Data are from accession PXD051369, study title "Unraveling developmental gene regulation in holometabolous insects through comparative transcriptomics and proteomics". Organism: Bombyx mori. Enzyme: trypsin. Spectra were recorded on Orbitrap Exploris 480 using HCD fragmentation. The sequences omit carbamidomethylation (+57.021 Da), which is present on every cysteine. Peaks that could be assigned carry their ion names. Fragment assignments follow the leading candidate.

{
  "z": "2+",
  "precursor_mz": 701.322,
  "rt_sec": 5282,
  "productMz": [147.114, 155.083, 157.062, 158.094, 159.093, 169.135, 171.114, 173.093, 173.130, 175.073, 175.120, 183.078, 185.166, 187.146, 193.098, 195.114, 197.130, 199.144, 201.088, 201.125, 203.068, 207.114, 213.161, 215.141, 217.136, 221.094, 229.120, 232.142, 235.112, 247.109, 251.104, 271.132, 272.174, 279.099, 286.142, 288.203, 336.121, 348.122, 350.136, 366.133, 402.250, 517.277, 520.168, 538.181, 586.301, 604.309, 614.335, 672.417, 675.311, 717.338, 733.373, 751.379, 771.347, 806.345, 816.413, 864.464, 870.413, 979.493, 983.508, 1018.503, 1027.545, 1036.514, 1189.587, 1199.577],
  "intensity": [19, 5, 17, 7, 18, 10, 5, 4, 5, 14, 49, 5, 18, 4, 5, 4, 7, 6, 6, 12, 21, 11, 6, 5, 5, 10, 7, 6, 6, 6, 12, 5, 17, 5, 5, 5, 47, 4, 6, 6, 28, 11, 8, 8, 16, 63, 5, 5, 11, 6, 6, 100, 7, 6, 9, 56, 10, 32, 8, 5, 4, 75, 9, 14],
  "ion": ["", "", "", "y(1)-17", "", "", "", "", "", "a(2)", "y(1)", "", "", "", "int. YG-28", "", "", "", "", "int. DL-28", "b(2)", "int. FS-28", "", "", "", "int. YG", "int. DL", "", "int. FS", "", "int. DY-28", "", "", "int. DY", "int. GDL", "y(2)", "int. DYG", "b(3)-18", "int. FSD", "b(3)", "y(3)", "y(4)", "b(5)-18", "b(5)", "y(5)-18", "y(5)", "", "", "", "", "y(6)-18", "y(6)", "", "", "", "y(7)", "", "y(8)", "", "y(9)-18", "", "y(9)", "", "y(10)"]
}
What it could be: {"SDYGDLFSDNIR": "99%"}
Calculated monoisotopic mass: 1400.6208 Da
Share of listed intensity explained: 71%
Backbone bonds with an ion: 10 of 11
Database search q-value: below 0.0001
Source protein: Protein misato (A0A8R2ARS5)
Protein's organism: Bombyx mori
Observed mass: 1400.629 Da